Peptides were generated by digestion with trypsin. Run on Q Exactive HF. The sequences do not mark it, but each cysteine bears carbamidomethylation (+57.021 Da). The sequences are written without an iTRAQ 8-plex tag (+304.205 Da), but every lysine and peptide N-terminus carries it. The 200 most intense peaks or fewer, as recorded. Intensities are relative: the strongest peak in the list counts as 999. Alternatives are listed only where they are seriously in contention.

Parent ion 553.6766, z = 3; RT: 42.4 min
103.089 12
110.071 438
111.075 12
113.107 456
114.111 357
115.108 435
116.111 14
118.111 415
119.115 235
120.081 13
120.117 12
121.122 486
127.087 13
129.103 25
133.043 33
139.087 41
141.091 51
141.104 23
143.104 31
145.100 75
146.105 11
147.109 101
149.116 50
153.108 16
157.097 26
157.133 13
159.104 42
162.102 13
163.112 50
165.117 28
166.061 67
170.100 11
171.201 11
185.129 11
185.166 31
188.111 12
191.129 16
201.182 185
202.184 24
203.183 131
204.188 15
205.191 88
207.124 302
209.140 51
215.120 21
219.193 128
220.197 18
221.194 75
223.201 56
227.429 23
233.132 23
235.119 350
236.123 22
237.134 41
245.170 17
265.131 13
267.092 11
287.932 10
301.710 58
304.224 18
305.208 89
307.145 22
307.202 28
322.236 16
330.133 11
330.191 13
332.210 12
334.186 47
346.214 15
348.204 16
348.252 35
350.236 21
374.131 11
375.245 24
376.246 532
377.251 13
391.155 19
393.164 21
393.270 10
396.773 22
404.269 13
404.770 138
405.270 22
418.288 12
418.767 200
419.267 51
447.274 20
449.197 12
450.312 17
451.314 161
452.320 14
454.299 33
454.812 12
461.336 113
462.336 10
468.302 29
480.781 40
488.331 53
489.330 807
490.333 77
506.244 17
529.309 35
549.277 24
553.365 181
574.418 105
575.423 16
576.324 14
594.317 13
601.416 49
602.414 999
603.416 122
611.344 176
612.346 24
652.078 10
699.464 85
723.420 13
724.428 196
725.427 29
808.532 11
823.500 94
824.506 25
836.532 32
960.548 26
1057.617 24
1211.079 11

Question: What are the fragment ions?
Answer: 110.071 = imm(H), 111.075 = imm(H) isotope, 113.107 = reporter ion, 114.111 = reporter ion, 115.108 = reporter ion, 116.111 = reporter ion, 118.111 = reporter ion, 119.115 = reporter ion, 120.117 = reporter ion, 121.122 = reporter ion, 133.043 = imm(C(cam)), 207.124 = int PH-CO, 209.140 = int HV-CO, 235.119 = int PH, 236.123 = int PH isotope, 237.134 = int HV, 305.208 = intact tag, 334.186 = int PHV, 348.252 = a1, 376.246 = b1, 377.251 = b1 isotope, 418.767 = b5++, 419.267 = b5++ isotope, 451.314 = y1, 452.320 = y1 isotope, 461.336 = a2, 462.336 = a2 isotope, 468.302 = b6++, 480.781 = y5++, 489.330 = b2, 490.333 = b2 isotope, 529.309 = y6++, 574.418 = a3, 575.423 = a3 isotope, 594.317 = y2-NH3, 602.414 = b3, 603.416 = b3 isotope, 611.344 = y2, 612.346 = y2 isotope, 699.464 = b4, 724.428 = y3, 725.427 = y3 isotope, 808.532 = a5, 823.500 = y4, 824.506 = y4 isotope, 836.532 = b5, 960.548 = y5, 1057.617 = y6

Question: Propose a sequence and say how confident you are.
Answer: ALLPHVLCK (prob. 99%)

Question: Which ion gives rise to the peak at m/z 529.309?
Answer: That peak, m/z 529.309, is y6++: the last 6 residues (PHVLCK), charge 2+.

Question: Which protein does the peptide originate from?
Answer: Heterogeneous nuclear ribonucleoprotein U-like protein 2 (HNRNPUL2, A0A452FDC9), residues 399 to 407; it is shared, with other genes numbering 1.